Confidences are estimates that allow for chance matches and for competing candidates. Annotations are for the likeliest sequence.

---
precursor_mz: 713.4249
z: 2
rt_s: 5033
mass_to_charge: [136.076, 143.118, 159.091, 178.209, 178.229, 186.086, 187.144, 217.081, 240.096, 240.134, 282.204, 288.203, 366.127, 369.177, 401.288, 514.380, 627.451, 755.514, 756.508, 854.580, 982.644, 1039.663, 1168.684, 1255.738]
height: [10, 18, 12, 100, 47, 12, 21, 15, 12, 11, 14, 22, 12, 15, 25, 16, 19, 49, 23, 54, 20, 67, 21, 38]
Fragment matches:
  143.118 a2
  186.086 int(GQ)
  217.081 int(SE)
  240.134 b3-H2O
  288.203 y2
  369.177 b4-H2O
  401.288 y3
  627.451 y5
  755.514 y6
  854.580 y7
  982.644 y8
  1039.663 y9
  1255.738 y11
Match: GLSEGQVQLLLLR [confident]
Modified residues: none
Chemical formula: C63H112N18O19
Calculated monoisotopic mass: 1424.8351 Da
Precursor error: +0.1 ppm
Bonds covered: 8 of 12
Protein's organism: Homo sapiens
Order not fixed by the main ion series: G1-L2, S3-E4, L12-R13

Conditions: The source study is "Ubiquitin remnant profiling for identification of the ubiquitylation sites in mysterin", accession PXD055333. The sample analysed here came from Homo sapiens. Digestion of the proteins employed trypsin. Which instrument and fragmentation? Orbitrap Fusion Lumos and HCD.